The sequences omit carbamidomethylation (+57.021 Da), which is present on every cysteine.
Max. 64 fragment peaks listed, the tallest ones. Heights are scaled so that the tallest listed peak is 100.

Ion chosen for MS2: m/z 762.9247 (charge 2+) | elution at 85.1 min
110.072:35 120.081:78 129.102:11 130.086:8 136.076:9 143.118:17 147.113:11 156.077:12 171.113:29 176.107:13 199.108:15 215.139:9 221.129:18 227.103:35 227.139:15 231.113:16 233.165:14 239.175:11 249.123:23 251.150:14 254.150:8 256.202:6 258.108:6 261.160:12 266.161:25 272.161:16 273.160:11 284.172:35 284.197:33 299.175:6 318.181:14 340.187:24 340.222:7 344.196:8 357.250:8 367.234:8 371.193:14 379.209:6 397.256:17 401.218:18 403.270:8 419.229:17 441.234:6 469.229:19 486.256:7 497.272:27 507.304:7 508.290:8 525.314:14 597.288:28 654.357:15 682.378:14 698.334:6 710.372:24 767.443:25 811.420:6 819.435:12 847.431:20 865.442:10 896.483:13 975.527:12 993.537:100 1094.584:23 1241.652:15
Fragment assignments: 147.113 -> y(1) +K, 284.172 -> y(2) +H, 397.256 -> y(3) +L, 525.314 -> y(4) +Q, 654.357 -> y(5) +E, 767.443 -> y(6) +L, 896.483 -> y(7) +E, 993.537 -> y(8) +P, 497.272 -> y(8)(2+), 1094.584 -> y(9) +T, 1241.652 -> y(10) +F, 171.113 -> b(2) +LG, 284.197 -> b(3) +I, 129.102 -> y(1)-18, 130.086 -> y(1)-17, 266.161 -> y(2)-18, 507.304 -> y(4)-18, 508.290 -> y(4)-17, 975.527 -> y(8)-18, 143.118 -> a(2), 256.202 -> a(3), 199.108 -> int TP, 221.129 -> int FT-28, 227.103 -> int PE, 231.113 -> int FT-18, 233.165 -> int IF-28, 249.123 -> int FT, 251.150 -> int LH, 258.108 -> int EQ, 261.160 -> int IF, 318.181 -> int GIF, 340.187 -> int PEL, 371.193 -> int LEQ, 379.209 -> int QLH, 419.229 -> int GIFT, 441.234 -> int TPEL, 469.229 -> int PELE, 597.288 -> int PELEQ, 710.372 -> int PELEQL, 110.072 -> imm H, 120.081 -> imm F
Best hit: LGIFTPELEQLHK
Confidence: confident, 99%
Formula: C71H113N17O20 | Precursor mass error: +0.0 ppm | Bonds covered: 11 of 12 | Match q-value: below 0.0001 | Stretches of unproven order: L1-G2

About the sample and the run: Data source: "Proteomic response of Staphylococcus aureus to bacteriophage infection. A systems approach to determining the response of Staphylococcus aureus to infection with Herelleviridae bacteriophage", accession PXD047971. This sample is of Staphylococcus aureus origin. The sample: strain: SA191REV (sequence type 239); material: cells; medium: LB. Digestion enzyme: trypsin. Data acquired on Q Exactive HF.